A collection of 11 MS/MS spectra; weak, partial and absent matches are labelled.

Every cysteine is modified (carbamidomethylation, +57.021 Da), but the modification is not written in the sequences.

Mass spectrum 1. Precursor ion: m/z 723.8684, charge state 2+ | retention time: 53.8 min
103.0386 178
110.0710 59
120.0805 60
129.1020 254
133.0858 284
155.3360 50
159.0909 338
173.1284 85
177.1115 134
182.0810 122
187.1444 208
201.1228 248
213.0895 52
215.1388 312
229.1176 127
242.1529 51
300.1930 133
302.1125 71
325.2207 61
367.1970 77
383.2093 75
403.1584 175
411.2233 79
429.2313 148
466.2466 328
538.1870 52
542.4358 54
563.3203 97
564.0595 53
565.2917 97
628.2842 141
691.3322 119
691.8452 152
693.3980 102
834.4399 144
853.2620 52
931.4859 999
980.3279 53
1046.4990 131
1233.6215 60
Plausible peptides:
1) ITWDPPSSPVKGY	99%
Identified fragments: 182.0810 -> y1, 367.1970 -> y3, 563.3203 -> y5, 834.4399 -> y8, 931.4859 -> y9, 466.2466 -> y9++, 215.1388 -> b2, 383.2093 -> b3-H2O, 187.1444 -> a2, 302.1125 -> int. WD, 325.2207 -> int. PVK, 403.1584 -> int. TWD, 159.0909 -> Imm-W

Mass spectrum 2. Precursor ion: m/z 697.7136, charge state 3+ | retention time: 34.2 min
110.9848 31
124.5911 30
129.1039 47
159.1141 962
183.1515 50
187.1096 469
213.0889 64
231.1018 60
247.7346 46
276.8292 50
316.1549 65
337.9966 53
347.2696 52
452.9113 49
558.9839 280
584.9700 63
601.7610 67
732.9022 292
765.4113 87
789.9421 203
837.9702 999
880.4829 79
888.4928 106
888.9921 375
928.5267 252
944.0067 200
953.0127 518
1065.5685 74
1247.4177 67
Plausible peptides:
1) SVETPLSIQAHPNKELAEK	90%
Identified fragments: 928.5267 -> y8, 1065.5685 -> y9, 732.9022 -> y13++, 837.9702 -> y15++, 888.4928 -> y16++, 953.0127 -> y17++, 187.1096 -> b2, 316.1549 -> b3, 129.1039 -> y1-H2O, 944.0067 -> y17-H2O++, 159.1141 -> a2, 213.0889 -> int. ET-H2O, 231.1018 -> int. ET

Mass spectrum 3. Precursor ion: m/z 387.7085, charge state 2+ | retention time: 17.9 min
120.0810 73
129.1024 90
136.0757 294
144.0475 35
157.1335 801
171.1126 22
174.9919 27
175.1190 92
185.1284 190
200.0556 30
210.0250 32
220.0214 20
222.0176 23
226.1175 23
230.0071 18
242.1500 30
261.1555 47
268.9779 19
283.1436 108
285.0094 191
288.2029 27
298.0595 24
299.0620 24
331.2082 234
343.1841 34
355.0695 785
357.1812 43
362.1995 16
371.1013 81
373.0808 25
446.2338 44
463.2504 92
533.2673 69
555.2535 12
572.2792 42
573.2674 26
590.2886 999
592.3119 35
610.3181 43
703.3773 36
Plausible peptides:
1) ALGSDGVR	99%
Identified fragments: 175.1190 -> y1, 331.2082 -> y3, 446.2338 -> y4, 533.2673 -> y5, 590.2886 -> y6, 703.3773 -> y7, 185.1284 -> b2, 242.1500 -> b3, 572.2792 -> y6-H2O, 573.2674 -> y6-NH3, 343.1841 -> y7-H2O++, 157.1335 -> a2, 171.1126 -> int. LG

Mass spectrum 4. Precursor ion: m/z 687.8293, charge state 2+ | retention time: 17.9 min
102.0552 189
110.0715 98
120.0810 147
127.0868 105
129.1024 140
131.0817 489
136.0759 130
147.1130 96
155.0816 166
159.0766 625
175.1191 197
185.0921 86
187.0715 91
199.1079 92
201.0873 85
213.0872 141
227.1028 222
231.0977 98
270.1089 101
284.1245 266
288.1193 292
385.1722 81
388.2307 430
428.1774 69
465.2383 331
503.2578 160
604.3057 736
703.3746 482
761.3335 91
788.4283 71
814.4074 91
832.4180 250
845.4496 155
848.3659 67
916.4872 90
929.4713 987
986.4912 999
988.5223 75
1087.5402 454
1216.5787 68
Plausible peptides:
1) SAETGPEVTDAAAR	99%
Identified fragments: 175.1191 -> y1, 388.2307 -> y4, 503.2578 -> y5, 604.3057 -> y6, 703.3746 -> y7, 832.4180 -> y8, 929.4713 -> y9, 465.2383 -> y9++, 986.4912 -> y10, 1087.5402 -> y11, 1216.5787 -> y12, 159.0766 -> b2, 288.1193 -> b3, 814.4074 -> y8-H2O, 270.1089 -> b3-H2O, 428.1774 -> b5-H2O, 131.0817 -> a2, 127.0868 -> int. GP-CO, 155.0816 -> int. GP, 187.0715 -> int. DA, 199.1079 -> int. PE-CO, 201.0873 -> int. AE, 213.0872 -> int. ET-H2O, 227.1028 -> int. PE, 231.0977 -> int. ET, 284.1245 -> int. GPE, 385.1722 -> int. ETGP, 102.0552 -> Imm-E

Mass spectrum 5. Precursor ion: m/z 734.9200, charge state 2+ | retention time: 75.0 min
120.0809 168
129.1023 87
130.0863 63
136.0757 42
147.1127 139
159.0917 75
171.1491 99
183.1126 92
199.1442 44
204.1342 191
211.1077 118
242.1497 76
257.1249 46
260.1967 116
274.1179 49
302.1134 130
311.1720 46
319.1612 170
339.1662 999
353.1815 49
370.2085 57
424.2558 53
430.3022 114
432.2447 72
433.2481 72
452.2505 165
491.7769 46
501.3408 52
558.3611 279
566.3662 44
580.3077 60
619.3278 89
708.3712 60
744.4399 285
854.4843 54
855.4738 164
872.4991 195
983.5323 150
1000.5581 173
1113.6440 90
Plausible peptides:
1) QVQLQQWGAGLLK	99%
Identified fragments: 147.1127 -> y1, 260.1967 -> y2, 430.3022 -> y4, 501.3408 -> y5, 558.3611 -> y6, 744.4399 -> y7, 872.4991 -> y8, 1000.5581 -> y9, 1113.6440 -> y10, 129.1023 -> y1-H2O, 130.0863 -> y1-NH3, 855.4738 -> y8-NH3, 983.5323 -> y9-NH3, 211.1077 -> b2-NH3, 339.1662 -> b3-NH3, 452.2505 -> b4-NH3, 580.3077 -> b5-NH3, 708.3712 -> b6-NH3, 242.1497 -> int. QL, 257.1249 -> int. QQ, 370.2085 -> int. QLQ, 159.0917 -> Imm-W

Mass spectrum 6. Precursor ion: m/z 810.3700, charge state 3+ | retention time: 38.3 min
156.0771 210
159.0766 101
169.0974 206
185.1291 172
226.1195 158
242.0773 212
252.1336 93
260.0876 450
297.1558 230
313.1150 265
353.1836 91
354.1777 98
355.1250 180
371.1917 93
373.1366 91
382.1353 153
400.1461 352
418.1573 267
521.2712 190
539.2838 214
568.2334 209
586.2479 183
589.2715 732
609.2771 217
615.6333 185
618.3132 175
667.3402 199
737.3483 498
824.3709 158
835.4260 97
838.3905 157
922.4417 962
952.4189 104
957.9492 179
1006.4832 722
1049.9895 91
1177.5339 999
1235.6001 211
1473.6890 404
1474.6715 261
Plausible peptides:
1) GDSASPAPATTPAQPQQSQSQTHH	99%
Identified fragments: 156.0771 -> y1, 609.2771 -> y5, 824.3709 -> y7, 952.4189 -> y8, 1177.5339 -> y10, 589.2715 -> y10++, 1473.6890 -> y13, 737.3483 -> y13++, 838.3905 -> y15++, 922.4417 -> y17++, 957.9492 -> y18++, 1006.4832 -> y19++, 1049.9895 -> y20++, 260.0876 -> b3, 418.1573 -> b5, 586.2479 -> b7, 242.0773 -> b3-H2O, 313.1150 -> b4-H2O, 400.1461 -> b5-H2O, 568.2334 -> b7-H2O, 159.0766 -> int. SA, 169.0974 -> int. PA, 226.1195 -> int. QP, 297.1558 -> int. PAQ, 353.1836 -> int. SPAP, 354.1777 -> int. QPQ, 371.1917 -> int. PATT, 539.2838 -> int. PAPATT

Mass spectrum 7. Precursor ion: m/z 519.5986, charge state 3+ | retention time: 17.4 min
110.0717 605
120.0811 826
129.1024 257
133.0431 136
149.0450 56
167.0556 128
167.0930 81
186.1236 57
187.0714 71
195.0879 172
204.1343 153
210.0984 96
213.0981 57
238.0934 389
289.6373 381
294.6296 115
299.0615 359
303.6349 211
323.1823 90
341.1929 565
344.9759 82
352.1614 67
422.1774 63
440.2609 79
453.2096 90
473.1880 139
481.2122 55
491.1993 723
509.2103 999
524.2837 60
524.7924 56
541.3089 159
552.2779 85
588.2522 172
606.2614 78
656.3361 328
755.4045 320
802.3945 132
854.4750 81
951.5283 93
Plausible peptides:
1) [Carbamyl]-GHPSSPPVVDTVHGK	99%
Identified fragments: 204.1343 -> y2, 341.1929 -> y3, 440.2609 -> y4, 541.3089 -> y5, 656.3361 -> y6, 755.4045 -> y7, 854.4750 -> y8, 951.5283 -> y9, 524.7924 -> y10++, 238.0934 -> b2, 422.1774 -> b4, 509.2103 -> b5, 606.2614 -> b6, 303.6349 -> b6++, 352.1614 -> b7++, 129.1024 -> y1-H2O, 186.1236 -> y2-H2O, 323.1823 -> y3-H2O, 524.2837 -> y5-NH3, 491.1993 -> b5-H2O, 588.2522 -> b6-H2O, 294.6296 -> b6-H2O++, 210.0984 -> a2, 481.2122 -> a5, 167.0930 -> int. HG-CO, 195.0879 -> int. HG, 453.2096 -> int. DTVH, 110.0717 -> Imm-H

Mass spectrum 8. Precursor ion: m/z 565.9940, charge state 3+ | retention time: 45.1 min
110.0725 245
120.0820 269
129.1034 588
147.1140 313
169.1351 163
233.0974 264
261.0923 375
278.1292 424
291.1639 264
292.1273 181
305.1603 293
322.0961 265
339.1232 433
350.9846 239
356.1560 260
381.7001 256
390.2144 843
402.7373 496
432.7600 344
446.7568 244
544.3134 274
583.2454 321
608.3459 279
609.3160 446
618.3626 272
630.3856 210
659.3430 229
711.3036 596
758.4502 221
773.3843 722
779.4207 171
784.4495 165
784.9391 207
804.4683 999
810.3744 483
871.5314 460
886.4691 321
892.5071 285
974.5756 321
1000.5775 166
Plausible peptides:
1) KGGQTHLGLPVFNTVK	90%
Identified fragments: 147.1140 -> y1, 608.3459 -> y5, 804.4683 -> y7, 402.7373 -> y7++, 974.5756 -> y9, 609.3160 -> b6, 305.1603 -> b6++, 779.4207 -> b8, 390.2144 -> b8++, 892.5071 -> b9, 446.7568 -> b9++, 129.1034 -> y1-H2O, 381.7001 -> b8-NH3++, 110.0725 -> Imm-H, 120.0820 -> Imm-F

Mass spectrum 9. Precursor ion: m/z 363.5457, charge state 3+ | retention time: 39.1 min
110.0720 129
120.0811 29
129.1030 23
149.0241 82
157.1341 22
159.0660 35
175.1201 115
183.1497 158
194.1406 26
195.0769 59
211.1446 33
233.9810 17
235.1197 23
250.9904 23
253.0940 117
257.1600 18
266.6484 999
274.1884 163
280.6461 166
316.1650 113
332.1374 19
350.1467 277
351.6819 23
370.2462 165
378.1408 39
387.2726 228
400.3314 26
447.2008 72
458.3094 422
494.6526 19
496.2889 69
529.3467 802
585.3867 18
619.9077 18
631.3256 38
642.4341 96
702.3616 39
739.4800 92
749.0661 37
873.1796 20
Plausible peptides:
1) PDHPLAALVR	99%
Identified fragments: 175.1201 -> y1, 274.1884 -> y2, 387.2726 -> y3, 194.1406 -> y3++, 458.3094 -> y4, 529.3467 -> y5, 642.4341 -> y6, 739.4800 -> y7, 370.2462 -> y7++, 496.2889 -> y9++, 350.1467 -> b3, 447.2008 -> b4, 280.6461 -> b5++, 631.3256 -> b6, 316.1650 -> b6++, 702.3616 -> b7, 351.6819 -> b7++, 257.1600 -> y2-NH3, 195.0769 -> b2-H2O, 332.1374 -> b3-H2O, 183.1497 -> int. PL-CO, 211.1446 -> int. PL, 235.1197 -> int. HP, 253.0940 -> int. DH, 110.0720 -> Imm-H

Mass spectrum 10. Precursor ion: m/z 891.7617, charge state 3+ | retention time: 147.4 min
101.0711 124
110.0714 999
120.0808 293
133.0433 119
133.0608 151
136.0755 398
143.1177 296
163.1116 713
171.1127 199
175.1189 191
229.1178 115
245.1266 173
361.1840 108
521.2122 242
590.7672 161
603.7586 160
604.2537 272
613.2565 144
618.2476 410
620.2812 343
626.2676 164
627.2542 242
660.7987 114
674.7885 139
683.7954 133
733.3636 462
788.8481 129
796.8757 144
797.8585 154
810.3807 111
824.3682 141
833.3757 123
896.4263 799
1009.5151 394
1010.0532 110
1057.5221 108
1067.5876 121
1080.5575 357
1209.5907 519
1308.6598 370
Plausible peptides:
1) AFVNQHLCGSHLVEALYLVCGER selected as M+1	35%
2) AFVN[Deamidated]QHLCGSHLVEALYLVCGER	30%
3) AFVNQ[Deamidated]HLCGSHLVEALYLVCGER	20%
Identified fragments for the first candidate: 175.1189 -> y1, 361.1840 -> y3, 521.2122 -> y4, 620.2812 -> y5, 733.3636 -> y6, 896.4263 -> y7, 1009.5151 -> y8, 1080.5575 -> y9, 1209.5907 -> y10, 1308.6598 -> y11, 796.8757 -> b14++, 229.1178 -> int. VE, 101.0711 -> Imm-Q, 110.0714 -> Imm-H, 120.0808 -> Imm-F, 133.0433 -> Imm-C(cam), 136.0755 -> Imm-Y

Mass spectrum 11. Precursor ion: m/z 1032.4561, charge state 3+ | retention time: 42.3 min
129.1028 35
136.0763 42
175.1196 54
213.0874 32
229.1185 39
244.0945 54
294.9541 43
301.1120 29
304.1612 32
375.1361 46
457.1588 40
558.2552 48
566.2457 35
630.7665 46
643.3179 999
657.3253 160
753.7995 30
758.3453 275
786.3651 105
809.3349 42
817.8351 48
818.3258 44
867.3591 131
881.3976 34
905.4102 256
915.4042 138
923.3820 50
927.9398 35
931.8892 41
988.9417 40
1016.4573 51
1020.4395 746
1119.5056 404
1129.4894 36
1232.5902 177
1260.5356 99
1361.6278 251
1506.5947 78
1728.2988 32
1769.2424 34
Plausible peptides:
1) ERKEVEETDEM[Oxidation]DQVELVDFDPNQER	90%
Identified fragments: 175.1196 -> y1, 304.1612 -> y2, 643.3179 -> y5, 758.3453 -> y6, 905.4102 -> y7, 1020.4395 -> y8, 1119.5056 -> y9, 1232.5902 -> y10, 1361.6278 -> y11, 988.9417 -> b16++, 786.3651 -> y13-NH3++, 809.3349 -> b13-H2O++, 213.0874 -> int. DP, 229.1185 -> int. EV, 244.0945 -> int. DQ

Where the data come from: Source species: Homo sapiens. Fragmentation used: HCD.